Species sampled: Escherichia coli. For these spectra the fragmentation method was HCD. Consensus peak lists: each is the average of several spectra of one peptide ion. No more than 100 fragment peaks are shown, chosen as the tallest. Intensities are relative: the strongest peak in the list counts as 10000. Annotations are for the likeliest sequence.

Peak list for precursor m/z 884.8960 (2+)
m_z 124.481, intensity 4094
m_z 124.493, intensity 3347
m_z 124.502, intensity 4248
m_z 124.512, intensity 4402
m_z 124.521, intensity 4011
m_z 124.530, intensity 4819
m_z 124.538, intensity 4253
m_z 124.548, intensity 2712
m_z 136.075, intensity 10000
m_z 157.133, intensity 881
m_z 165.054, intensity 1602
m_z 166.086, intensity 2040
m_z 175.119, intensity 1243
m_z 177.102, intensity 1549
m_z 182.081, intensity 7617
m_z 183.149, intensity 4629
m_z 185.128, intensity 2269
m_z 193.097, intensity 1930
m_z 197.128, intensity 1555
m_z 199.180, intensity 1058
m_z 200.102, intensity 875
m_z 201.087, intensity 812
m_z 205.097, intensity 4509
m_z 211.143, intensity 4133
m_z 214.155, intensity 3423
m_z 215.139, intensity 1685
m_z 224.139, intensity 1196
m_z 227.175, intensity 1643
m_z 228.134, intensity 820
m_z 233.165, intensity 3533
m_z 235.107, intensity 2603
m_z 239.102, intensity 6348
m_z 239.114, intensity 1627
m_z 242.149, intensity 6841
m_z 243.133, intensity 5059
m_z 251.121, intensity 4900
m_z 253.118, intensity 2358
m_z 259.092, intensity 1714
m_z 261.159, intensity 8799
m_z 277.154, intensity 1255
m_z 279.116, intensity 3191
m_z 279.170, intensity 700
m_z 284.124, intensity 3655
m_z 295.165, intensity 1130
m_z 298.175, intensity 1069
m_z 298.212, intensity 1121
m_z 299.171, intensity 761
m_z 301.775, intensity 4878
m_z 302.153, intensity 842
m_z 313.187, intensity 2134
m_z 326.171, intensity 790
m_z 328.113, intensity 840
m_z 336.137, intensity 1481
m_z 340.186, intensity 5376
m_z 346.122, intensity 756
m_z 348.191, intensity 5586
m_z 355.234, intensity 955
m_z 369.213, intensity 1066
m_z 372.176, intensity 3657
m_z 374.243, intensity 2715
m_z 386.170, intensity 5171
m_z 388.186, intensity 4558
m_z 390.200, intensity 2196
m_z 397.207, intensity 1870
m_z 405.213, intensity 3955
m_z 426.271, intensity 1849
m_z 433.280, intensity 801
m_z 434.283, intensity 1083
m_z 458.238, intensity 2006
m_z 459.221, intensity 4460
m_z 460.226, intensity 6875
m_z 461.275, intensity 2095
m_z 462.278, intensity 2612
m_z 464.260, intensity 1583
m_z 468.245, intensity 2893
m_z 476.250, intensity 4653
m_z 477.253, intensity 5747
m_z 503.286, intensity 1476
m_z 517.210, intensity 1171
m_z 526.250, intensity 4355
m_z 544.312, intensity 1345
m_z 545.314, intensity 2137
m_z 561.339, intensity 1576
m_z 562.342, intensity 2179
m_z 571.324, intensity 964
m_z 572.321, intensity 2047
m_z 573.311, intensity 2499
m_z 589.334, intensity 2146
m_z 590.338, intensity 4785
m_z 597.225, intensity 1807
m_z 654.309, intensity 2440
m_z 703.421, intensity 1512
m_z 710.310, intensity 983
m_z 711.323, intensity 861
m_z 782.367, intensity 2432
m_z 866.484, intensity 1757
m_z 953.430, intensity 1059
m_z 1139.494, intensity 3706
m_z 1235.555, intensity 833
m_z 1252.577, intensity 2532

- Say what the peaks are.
  m/z 136.075: Y immonium
m/z 182.081: y1+
m/z 239.102: y2+
m/z 284.124: b3+
m/z 369.213: a4+
m/z 386.170: y3+
m/z 397.207: b4+
m/z 517.210: y4+
m/z 526.250: b5+
m/z 654.309: b6+
m/z 711.323: b7+
m/z 782.367: b8+
m/z 1139.494: b12+
m/z 1235.555: b13-NH3+
m/z 1252.577: b13+

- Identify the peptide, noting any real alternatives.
  * ADPLEQGAGDQGLMFGY	0.99